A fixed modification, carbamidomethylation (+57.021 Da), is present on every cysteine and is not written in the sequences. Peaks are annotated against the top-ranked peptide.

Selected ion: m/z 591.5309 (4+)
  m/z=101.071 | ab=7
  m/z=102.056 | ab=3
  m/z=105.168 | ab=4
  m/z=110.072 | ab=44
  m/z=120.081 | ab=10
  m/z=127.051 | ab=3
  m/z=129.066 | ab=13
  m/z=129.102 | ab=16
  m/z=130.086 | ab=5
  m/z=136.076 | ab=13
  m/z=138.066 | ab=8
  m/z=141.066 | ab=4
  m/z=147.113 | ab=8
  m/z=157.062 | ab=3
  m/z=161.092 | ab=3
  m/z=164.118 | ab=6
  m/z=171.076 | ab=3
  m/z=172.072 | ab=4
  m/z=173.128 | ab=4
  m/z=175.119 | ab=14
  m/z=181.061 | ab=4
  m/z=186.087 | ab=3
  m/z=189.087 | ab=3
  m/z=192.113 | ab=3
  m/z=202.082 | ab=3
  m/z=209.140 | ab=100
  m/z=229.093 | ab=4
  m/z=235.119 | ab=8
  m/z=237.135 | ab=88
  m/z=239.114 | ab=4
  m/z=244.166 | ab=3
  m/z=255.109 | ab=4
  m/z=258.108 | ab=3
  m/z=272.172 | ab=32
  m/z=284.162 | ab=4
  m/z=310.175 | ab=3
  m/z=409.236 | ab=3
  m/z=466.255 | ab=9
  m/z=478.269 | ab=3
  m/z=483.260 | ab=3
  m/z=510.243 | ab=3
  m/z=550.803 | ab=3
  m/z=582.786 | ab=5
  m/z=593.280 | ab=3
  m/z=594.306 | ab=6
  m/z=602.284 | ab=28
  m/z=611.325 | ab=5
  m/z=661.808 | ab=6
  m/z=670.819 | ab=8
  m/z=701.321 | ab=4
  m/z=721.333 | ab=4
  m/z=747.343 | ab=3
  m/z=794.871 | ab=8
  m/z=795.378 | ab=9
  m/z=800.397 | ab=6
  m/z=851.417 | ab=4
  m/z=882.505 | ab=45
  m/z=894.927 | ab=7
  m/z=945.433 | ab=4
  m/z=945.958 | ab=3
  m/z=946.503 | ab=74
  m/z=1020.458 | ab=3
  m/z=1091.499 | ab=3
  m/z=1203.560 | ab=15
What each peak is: y_1 175.12, y_3 409.24, y_4 466.26, y_5 594.31, y_10^2 510.24, y_12 1203.56, y_12^2 602.28, y_13^2 670.82, y_14^2 721.33, y_15^2 794.87, y_16^2 851.42, y_17^2 894.93, b_2 129.07, b_3 186.09, y_12-H2O^2 593.28, y_13-H2O^2 661.81, a_2 101.07, int(SGG) 202.08, int(GGN) 229.09, immonium H 110.07, immonium F 120.08, y_15^2 iso1 795.38
Leading candidate: AGGNSSTSIFTHPSSSGGHQGPHR - very high, 98%
PTMs: none | Elemental formula: C97H147N35O35 | Mass error: +6.2 ppm | Share of listed intensity explained: 29% | Cleavages seen: 13 of 23 | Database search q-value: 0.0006 | Species: Homo sapiens

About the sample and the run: Organism(s): Homo sapiens. Recorded for this sample: strain: VCaP; material: prostate cancer cell line. Protein digestion was performed with trypsin. Setup: Q Exactive Plus, HCD.